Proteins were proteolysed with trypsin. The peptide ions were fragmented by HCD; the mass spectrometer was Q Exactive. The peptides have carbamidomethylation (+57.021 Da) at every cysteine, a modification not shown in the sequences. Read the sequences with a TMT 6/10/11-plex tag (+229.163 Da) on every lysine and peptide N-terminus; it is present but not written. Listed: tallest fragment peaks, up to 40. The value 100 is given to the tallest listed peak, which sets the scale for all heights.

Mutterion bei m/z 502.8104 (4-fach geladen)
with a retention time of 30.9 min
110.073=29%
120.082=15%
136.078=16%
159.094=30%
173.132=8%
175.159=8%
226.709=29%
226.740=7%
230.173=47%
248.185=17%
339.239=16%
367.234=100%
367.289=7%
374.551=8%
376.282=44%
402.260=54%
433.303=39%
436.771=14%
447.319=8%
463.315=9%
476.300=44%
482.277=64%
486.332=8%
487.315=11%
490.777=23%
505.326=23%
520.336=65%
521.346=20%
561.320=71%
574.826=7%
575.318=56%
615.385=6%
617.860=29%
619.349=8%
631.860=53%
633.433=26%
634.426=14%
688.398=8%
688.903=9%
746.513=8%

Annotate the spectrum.
376.282 is y1 +K, 433.303 is y2 +G, 520.336 is y3 +S, 746.513 is y5 +II, 402.260 is b3++ +TKD, 482.277 is b4++ +C, 575.318 is b5++ +W, 631.860 is b6++ +L, 688.398 is b7++ +I, 159.094 is W immonium, 230.173 is intact tag, 521.346 is y3 13C, 688.903 is b7++ 13C

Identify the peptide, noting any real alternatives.
TKDCWLIISGK (prob. 99%)